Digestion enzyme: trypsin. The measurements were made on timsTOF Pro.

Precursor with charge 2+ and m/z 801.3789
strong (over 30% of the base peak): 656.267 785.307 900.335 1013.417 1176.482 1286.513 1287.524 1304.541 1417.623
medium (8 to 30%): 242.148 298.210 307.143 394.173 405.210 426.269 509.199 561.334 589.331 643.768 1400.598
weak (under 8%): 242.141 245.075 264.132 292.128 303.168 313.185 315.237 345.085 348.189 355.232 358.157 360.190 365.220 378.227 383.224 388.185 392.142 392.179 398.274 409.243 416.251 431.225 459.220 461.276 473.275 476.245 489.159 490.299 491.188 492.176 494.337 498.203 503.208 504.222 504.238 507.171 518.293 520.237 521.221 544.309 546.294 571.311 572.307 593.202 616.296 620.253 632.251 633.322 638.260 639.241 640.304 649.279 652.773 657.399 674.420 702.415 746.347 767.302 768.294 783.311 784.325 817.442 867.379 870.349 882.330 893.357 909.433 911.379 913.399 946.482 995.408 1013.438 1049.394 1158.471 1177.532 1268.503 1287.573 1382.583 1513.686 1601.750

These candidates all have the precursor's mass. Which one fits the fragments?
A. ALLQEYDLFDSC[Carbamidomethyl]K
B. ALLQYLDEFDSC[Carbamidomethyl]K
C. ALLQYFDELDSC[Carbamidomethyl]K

B, peptide ALLQYLDEFDSC[Carbamidomethyl]K. Matching b and y ions: 11 for A, 17 for B and 11 for C.

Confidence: 0.99
Annotated peaks: y2 at 307.14, y3 at 394.17, y4 at 509.20, y5 at 656.27, y6 at 785.31, y7 at 900.34, y8 at 1013.42, y9 at 1176.48, y10 at 1304.54, y10^2+ at 652.77, y11 at 1417.62, b3 at 298.21, b4 at 426.27, b5 at 589.33, b6 at 702.42, b7 at 817.44, b8 at 946.48, y4-H2O at 491.19, y4-NH3 at 492.18, y5-H2O at 638.26, y5-NH3 at 639.24, y6-H2O at 767.30, y7-H2O at 882.33, y8-H2O at 995.41, y8-H2O^2+ at 498.20, y9-H2O at 1158.47, y10-NH3 at 1287.52, y10-H2O^2+ at 643.77, y11-NH3 at 1400.60, y12-NH3 at 1513.69, b4-NH3 at 409.24, b5-NH3 at 572.31, a4 at 398.27, a5 at 561.33, a6 at 674.42, parent at 1601.75, LQ internal at 242.15, DE internal at 245.08, QY-CO internal at 264.13, QY internal at 292.13, LLQ internal at 355.23, LDE internal at 358.16, DEF internal at 392.14, YLD internal at 392.18, LQY internal at 405.21, DEFD internal at 507.17, LLQY internal at 518.29, QYLD internal at 520.24, YLDE internal at 521.22